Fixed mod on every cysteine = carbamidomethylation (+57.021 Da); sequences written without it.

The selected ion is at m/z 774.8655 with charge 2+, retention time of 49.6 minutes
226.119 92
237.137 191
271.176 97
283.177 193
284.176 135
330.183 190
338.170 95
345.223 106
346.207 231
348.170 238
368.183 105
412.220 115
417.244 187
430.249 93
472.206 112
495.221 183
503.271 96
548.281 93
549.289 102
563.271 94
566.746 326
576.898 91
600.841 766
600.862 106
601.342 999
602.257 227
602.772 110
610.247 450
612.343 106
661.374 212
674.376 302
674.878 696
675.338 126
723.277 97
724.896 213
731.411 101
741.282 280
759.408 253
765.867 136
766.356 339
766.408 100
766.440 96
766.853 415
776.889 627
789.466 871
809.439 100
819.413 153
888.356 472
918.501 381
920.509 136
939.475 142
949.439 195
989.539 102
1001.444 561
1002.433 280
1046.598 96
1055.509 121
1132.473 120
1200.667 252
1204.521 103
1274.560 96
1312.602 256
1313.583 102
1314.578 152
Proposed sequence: HVEEDMFLMAAQK, probability 99%
Mods: none
Molecular formula: C67H105N17O21S2
Mass error: +3.4 ppm
Explained intensity: 36%
Cleavages seen: 9 of 12
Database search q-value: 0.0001
Stretches of unproven order: H1-V2, Q12-K13
Peaks accounted for: 237.137 = b2, 346.207 = y3, 348.170 = b3-18, 417.244 = y4, 495.221 = b4, 548.281 = y5, 566.746 = b9^2+, 602.257 = b10^2+, 610.247 = b5, 661.374 = y6, 723.277 = b6-18, 741.282 = b6, 765.867 = prec-18^2+, 766.356 = prec-17^2+, 766.853 = prec-17^2+ M+1, 888.356 = b7, 939.475 = y8, 1001.444 = b8, 1132.473 = b9, 1274.560 = b11, 1312.602 = y11

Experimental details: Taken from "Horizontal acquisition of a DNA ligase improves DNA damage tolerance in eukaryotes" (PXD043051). The sample was taken from Adineta vaga. The sample: material: whole animal soluble protein extract. The digesting enzyme was trypsin. The experiment used timsTOF Pro as its mass spectrometer.